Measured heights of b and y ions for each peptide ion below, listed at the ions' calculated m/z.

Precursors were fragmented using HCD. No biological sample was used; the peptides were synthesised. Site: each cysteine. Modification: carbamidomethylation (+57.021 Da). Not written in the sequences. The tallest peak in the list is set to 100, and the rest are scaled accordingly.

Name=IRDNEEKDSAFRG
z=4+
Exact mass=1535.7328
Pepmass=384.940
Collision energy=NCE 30
232.140/11 y(2);
270.192/4 b(2);
379.209/100 y(3);
385.219/18 b(3);
390.704/8 y(7)++;
450.246/19 y(4);
455.225/4 y(8)++;
475.224/7 y(12)+++;
499.262/16 b(4);
500.738/5 b(8)++;
537.278/24 y(5);
544.254/10 b(9)++;
628.305/5 b(5);
652.305/31 y(6);
653.307/10 b(11)++;
757.348/12 b(6);
780.400/3 y(7)
$$$$

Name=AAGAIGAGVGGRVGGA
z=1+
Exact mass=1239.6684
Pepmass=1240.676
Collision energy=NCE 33
200.103/7 b(3);
271.140/18 b(4);
441.246/10 b(6);
569.304/15 b(8);
573.310/9 y(7);
668.373/8 b(9);
672.379/6 y(8);
729.400/7 y(9);
800.437/6 y(10);
857.459/13 y(11);
938.517/28 b(12);
1037.585/6 b(13);
1098.601/7 y(14);
1169.639/100 y(15)
$$$$

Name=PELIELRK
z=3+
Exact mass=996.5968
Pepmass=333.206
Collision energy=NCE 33
147.113/19 y(1);
208.653/11 y(3)++;
227.103/95 b(2);
303.214/21 y(2);
329.716/5 y(5)++;
340.187/50 b(3);
386.258/3 y(6)++;
416.298/66 y(3);
453.271/2 b(4);
545.341/100 y(4);
658.425/55 y(5);
771.509/6 y(6)
$$$$

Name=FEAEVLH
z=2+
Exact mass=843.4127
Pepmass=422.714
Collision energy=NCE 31
156.077/100 y(1);
269.161/47 y(2);
277.118/30 b(2);
368.229/13 y(3);
497.272/9 y(4);
568.309/36 y(5);
697.352/12 y(6)
$$$$

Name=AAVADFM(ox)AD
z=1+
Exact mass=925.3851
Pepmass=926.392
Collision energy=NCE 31
143.081/20 b(2);
242.150/68 b(3);
313.187/29 b(4);
352.117/100 y(3);
428.214/56 b(5);
499.186/40 y(4);
575.282/53 b(6);
685.250/18 y(6);
722.318/44 b(7);
784.318/12 y(7)
$$$$